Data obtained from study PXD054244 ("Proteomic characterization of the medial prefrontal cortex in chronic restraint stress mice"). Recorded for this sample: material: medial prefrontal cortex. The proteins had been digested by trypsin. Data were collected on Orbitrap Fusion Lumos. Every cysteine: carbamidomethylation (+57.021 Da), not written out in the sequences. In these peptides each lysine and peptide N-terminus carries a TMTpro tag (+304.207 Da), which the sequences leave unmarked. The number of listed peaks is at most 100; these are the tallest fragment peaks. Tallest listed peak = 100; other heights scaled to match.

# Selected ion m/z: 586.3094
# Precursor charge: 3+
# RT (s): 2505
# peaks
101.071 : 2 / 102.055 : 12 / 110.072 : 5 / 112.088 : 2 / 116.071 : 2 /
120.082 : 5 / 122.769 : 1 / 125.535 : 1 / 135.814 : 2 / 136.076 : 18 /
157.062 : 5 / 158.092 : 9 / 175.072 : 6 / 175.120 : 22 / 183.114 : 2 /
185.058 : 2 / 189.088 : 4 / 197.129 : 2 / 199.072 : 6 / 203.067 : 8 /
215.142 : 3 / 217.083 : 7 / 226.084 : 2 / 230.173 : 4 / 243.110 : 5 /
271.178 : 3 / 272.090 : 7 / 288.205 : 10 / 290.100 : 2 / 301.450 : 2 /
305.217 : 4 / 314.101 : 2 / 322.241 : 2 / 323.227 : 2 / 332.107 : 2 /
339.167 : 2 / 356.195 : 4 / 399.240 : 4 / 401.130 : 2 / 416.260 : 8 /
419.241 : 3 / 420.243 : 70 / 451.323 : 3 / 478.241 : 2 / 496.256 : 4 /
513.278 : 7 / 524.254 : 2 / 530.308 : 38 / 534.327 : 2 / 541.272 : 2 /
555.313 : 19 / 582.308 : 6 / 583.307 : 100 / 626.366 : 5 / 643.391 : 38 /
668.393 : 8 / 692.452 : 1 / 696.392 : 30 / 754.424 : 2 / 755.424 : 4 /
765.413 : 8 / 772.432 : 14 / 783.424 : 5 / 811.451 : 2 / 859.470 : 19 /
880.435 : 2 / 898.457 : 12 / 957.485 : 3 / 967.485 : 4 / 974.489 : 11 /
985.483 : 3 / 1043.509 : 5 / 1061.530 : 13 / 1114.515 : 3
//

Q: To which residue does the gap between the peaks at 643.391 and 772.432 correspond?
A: That is a gap of 129.041, so it matches glutamate (E) (residue mass 129.043).

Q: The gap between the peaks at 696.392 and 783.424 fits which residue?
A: Delta = 87.032; match: serine (S) (residue mass 87.032).

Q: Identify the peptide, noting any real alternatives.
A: DYLSDSELNQLR (confidence 0.99)

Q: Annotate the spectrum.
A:
101.071,imm. Q
102.055,imm. E
112.088,imm. R-NH3
136.076,imm. Y
158.092,y1-NH3
175.072,internal SD-CO
175.120,y1
185.058,internal SD-H2O
189.088,internal SE-CO
199.072,internal SE-H2O
203.067,internal SD
217.083,internal SE
243.110,internal NQ
271.178,y2-NH3
272.090,internal SDS-H2O
288.205,y2
290.100,internal SDS
305.217,tag ion
356.195,internal LNQ
399.240,y3-NH3
416.260,y3
420.243,b1
513.278,y4-NH3
530.308,y4
555.313,a2
583.307,b2
626.366,y5-NH3
643.391,y5
668.393,a3
696.392,b3
754.424,y6-H2O
755.424,a4
765.413,b4-H2O
772.432,y6
783.424,b4
859.470,y7
880.435,b5-H2O
898.457,b5
957.485,a6
967.485,b6-H2O
974.489,y8
985.483,b6
1043.509,y9-H2O
1061.530,y9
1114.515,b7

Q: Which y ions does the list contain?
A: y1, y2, y3, y4, y5, y6, y7, y8 and y9.

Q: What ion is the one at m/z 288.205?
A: It is y2 at m/z 288.205: the last 2 residues (LR), charge 1+.

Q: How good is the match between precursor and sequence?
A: With a calculated m/z of 586.3061, the error comes to +5.7 ppm.

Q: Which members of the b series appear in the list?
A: b1, b2, b3, b4, b5, b6 and b7.